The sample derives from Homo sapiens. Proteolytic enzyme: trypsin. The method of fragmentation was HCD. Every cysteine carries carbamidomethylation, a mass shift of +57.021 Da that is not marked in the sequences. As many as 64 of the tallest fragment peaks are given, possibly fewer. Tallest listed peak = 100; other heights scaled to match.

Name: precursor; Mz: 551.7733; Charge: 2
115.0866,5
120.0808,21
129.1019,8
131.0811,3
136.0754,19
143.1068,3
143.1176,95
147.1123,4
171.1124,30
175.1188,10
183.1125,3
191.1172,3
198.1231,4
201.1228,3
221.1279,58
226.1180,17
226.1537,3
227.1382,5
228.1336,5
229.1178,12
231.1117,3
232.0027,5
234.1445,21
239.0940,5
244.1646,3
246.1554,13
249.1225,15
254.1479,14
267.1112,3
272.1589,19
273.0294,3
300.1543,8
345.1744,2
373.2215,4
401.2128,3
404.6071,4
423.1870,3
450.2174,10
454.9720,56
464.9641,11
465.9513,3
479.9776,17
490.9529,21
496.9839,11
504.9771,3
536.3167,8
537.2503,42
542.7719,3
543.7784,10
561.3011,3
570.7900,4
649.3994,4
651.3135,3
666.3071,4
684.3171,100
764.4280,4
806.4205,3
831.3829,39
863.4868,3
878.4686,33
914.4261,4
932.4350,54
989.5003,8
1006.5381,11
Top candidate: GITFFSSESK, almost certain
Modifications: none; Elemental formula: C50H75N11O17; Calculated mass: 1101.5342 Da; Mass error: -2.0 ppm; Cleavages seen: 7 of 9; Precursor neutral mass: 1101.532 Da; Order taken from the database: G1-I2, S7-E8
Marked peaks: immonium F = 120.0808, y1-H2O = 129.1019, a2 = 143.1176, y1 = 147.1123, b2 = 171.1124, int(TF-CO) = 221.1279, int(TF-H2O) = 231.1117, y2 = 234.1445, a3 = 244.1646, int(TF) = 249.1225, b3-H2O = 254.1479, b3 = 272.1589, y3-H2O = 345.1744, b4-H2O = 401.2128, y4 = 450.2174, y5 = 537.2503, parent-H2O 2+ = 542.7719, y6-H2O = 666.3071, y6 = 684.3171, y7 = 831.3829, y8-H2O = 914.4261, y8 = 932.4350